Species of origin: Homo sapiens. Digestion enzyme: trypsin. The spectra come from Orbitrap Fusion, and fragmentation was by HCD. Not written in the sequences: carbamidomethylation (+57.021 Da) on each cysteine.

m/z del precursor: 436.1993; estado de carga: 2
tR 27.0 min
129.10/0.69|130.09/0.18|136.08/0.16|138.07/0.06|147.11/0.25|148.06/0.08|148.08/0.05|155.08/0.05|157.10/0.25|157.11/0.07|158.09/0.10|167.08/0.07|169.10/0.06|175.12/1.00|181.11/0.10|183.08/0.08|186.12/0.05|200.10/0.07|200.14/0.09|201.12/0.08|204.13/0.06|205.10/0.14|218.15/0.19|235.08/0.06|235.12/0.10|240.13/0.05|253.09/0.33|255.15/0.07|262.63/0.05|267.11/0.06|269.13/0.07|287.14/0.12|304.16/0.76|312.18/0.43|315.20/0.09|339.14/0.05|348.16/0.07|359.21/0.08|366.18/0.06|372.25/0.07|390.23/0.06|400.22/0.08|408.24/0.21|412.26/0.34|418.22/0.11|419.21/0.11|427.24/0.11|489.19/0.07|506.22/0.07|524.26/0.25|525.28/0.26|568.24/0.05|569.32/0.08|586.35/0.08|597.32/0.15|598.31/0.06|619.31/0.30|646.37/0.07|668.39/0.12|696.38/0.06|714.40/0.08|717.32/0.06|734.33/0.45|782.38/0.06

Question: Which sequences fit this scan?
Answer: HDISDER [high, 99%]

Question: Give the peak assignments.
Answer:
175.12: y1 +R
304.16: y2 +E
506.22: y4 +SD
619.31: y5 +I
734.33: y6 +D
253.09: b2 +HD
366.18: b3 +I
568.24: b5 +SD
157.11: y1-H2O
158.09: y1-NH3
287.14: y2-NH3
489.19: y4-NH3
717.32: y6-NH3
235.08: b2-H2O
348.16: b3-H2O

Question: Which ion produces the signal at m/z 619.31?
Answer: m/z 619.31 is y5: the last 5 residues (ISDER), charge 1+.